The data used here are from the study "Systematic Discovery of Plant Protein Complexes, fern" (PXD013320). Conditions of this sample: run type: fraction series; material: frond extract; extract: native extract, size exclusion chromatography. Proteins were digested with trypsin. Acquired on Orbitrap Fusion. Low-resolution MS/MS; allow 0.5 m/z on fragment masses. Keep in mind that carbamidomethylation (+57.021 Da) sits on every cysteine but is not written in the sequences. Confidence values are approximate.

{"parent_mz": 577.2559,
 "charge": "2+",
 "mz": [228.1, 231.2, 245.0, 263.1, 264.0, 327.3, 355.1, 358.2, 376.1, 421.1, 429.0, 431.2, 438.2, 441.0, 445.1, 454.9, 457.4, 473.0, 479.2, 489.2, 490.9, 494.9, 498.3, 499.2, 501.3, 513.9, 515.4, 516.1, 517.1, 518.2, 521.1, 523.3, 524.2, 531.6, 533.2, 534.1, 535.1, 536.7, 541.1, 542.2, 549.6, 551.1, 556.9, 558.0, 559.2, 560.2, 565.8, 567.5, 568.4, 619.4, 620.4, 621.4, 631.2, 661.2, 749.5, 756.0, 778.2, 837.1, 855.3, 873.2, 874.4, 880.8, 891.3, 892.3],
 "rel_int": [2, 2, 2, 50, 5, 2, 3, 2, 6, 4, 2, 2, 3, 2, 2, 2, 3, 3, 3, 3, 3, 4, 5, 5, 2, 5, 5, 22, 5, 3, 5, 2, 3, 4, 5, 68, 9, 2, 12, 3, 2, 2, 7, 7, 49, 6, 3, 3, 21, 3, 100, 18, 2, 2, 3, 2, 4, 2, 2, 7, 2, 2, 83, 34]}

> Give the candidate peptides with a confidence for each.
DDSSEPFLPF (0.99)

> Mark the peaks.
263.1 y2; 376.1 y3; 523.3 y4; 620.4 y5; 534.1 b5; 631.2 b6; 778.2 b7; 891.3 b8; 358.2 y3-18; 516.1 b5-18; 568.4 precursor-18^2; 517.1 b5-18 13C; 535.1 b5 13C; 621.4 y5 13C; 892.3 b8 13C